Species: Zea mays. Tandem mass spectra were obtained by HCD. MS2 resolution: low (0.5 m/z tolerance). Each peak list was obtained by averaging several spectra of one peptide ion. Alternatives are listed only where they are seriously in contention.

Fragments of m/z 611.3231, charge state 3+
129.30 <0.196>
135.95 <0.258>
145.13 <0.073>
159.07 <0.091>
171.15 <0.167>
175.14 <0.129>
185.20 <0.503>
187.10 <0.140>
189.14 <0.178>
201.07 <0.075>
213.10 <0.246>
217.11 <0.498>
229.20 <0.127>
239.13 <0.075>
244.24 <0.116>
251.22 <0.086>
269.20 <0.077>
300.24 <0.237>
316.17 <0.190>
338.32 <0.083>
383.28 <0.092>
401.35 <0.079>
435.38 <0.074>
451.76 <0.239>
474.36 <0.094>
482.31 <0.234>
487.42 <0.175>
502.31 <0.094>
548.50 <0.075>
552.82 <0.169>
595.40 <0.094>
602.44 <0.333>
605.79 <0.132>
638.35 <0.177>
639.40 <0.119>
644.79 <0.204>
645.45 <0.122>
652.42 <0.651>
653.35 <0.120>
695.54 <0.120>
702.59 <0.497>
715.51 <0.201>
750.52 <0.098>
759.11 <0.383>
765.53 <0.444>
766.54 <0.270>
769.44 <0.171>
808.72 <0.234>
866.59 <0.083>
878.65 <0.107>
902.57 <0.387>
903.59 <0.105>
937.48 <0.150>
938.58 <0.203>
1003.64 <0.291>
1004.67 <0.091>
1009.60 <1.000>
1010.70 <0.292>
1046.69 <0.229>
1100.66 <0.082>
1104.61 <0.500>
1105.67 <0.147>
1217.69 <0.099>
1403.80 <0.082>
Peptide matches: {"TDVIDAITTHLGIGSYR": 0.99}
Monoisotopic mass: 1830.9476 Da
Intensity explained: 51%
Bonds covered: 14 of 16
Species: Zea mays
Matched peaks: 175.14 = y1, 338.32 = y2, 482.31 = y4, 595.40 = y5, 652.42 = y6, 765.53 = y7, 383.28 = y7(2+), 902.57 = y8, 451.76 = y8(2+), 1003.64 = y9, 502.31 = y9(2+), 1104.61 = y10, 552.82 = y10(2+), 1217.69 = y11, 644.79 = y12(2+), 1403.80 = y13, 702.59 = y13(2+), 759.11 = y14(2+), 808.72 = y15(2+), 217.11 = b2, 316.17 = b3, 695.54 = b14-18(2+), 189.14 = a2, 401.35 = a4, 653.35 = y6 iso1, 766.54 = y7 iso1, 903.59 = y8 iso1, 1004.67 = y9 iso1, 1105.67 = y10 iso1